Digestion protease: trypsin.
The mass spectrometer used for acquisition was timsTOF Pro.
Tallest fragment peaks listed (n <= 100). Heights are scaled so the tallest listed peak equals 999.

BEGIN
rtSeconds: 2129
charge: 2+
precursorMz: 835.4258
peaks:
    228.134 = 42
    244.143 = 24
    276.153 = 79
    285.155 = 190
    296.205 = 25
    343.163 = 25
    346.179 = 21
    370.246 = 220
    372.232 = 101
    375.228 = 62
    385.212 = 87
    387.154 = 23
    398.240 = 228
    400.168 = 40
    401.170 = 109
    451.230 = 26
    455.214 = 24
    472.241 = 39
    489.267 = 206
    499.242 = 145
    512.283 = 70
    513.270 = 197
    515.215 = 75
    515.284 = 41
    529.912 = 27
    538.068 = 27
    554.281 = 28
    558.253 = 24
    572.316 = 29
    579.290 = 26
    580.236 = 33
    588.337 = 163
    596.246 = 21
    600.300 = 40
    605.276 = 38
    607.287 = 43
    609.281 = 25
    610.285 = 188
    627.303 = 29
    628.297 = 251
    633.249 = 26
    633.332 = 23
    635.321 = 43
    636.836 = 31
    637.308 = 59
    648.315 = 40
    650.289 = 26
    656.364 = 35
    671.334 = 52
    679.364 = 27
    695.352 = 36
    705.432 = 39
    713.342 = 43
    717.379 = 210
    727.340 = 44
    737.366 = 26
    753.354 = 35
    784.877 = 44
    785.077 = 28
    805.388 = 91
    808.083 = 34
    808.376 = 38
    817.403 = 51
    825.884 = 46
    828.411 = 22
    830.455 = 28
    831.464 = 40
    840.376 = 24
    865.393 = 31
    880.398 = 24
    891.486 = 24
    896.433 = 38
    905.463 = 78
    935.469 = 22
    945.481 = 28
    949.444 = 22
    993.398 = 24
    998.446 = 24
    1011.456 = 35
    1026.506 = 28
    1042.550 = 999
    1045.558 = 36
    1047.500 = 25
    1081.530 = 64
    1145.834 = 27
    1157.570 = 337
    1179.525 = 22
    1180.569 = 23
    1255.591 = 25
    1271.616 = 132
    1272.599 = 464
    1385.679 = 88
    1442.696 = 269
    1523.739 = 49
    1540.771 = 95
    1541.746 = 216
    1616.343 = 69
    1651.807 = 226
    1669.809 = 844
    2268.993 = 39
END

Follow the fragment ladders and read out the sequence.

Neutral precursor mass: 1668.837 Da, from m/z 835.4258 at charge 2+.

y ladder as read from the C-terminus, with water plus a proton (19.018) as the base:
y2 276.153: +257.135 = possibly A + W, or E + K, or R + T
y3 375.228: +99.075 = V
y4 489.267: +114.039 = N
y5 588.337: +99.070 = V
y6 717.379: +129.042 = E
y7 830.455: +113.076 = L/I
y8 945.481: +115.026 = D
y9 1042.550: +97.069 = P
y10 1157.570: +115.020 = D
y11 1272.599: +115.029 = perhaps D
y12 1385.679: +113.080 = L/I
y13 1442.696: +57.017 = G
y14 1541.746: +99.050 = V
MH+ - last y ion: 128.10 = perhaps K

The b series is read from the N-terminus and starts from a proton (1.007):
b ion 228.134: +227.127 = possibly A + R, or L/I + N, or Q + V
b ion 285.155: +57.021 = G
b ion 398.240: +113.085 = L/I
b ion 513.270: +115.030 = perhaps D
b ion 628.297: +115.027 = D
b ion 840.376: +212.079 = possibly D + P
b ion 1523.739: +683.363 = a gap of unknown composition
Step from the last b ion to MH+ less water: 128.09 = K

Joining the ladders at b 1523.739 and y 276.153: 129.04 = E

Result: (128.10 Da)VGL(115.030 Da)DPDLEVNVEK, incomplete where a mass is shown. L = Leu or Ile.

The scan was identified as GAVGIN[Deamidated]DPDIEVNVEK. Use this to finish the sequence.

128.10 Da is GA, whose residues add up to 128.059.
115.030 Da is N[Deamidated], whose residues add up to 115.027.
Calculated mass 1668.821 Da; observed 1668.837 Da.

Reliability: almost certain, 99%
Labelled peaks:
1042.550 y9
1272.599 y11
1157.570 y10
1442.696 y13
628.297 b7
398.240 b5
370.246 a5
1541.746 y14
717.379 y6
489.267 y4
513.270 b6
285.155 b4
610.285 b7-H2O
588.337 y5
401.170 int(GIN[Deamidated]D)
1385.679 y12
276.153 y2
375.228 y3
1523.739 b15
713.342 y13-NH3 2+
228.134 b3
600.300 a7
472.241 y4-NH3
554.281 int(PDIEV)
830.455 y7
945.481 y8
579.290 y10 2+
1255.591 y11-NH3
343.163 int(EVN)
455.214 int(PDIE)
840.376 b9